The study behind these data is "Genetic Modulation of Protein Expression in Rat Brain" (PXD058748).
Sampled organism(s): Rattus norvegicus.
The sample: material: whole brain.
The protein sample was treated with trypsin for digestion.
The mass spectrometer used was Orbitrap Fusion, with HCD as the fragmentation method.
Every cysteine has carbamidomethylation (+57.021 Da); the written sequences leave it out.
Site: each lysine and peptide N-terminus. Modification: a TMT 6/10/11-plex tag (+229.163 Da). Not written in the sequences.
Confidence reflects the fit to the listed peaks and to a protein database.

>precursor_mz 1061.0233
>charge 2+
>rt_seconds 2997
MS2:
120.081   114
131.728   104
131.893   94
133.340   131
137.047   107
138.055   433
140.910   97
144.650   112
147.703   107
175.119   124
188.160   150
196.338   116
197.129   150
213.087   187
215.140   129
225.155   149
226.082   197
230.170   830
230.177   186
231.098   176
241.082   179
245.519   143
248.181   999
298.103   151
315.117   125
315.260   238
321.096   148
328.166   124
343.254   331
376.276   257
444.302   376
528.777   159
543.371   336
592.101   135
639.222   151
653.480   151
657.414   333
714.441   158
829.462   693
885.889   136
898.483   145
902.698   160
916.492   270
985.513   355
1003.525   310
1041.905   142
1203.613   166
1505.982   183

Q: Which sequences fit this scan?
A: ITVNGDSSAETEELANEI
Match confidence: 99%
Competing matches: none close

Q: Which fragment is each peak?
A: 343.254 (b1 +I) | 444.302 (b2 +T) | 543.371 (b3 +V) | 657.414 (b4 +N) | 714.441 (b5 +G) | 829.462 (b6 +D) | 916.492 (b7 +S) | 1003.525 (b8 +S) | 1203.613 (b10 +AE) | 898.483 (b7-H2O) | 985.513 (b8-H2O) | 315.260 (a1) | 230.170 (tag ion)

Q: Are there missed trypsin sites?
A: Count: 0.

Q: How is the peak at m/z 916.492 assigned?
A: m/z 916.492 = b7; the first 7 residues (ITVNGDS), charge 1+.

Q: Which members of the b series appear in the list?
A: b1, b2, b3, b4, b5, b6, b7, b8 and b10.

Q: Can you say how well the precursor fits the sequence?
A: The theoretical m/z is 1061.0235, which gives an error of -0.2 ppm.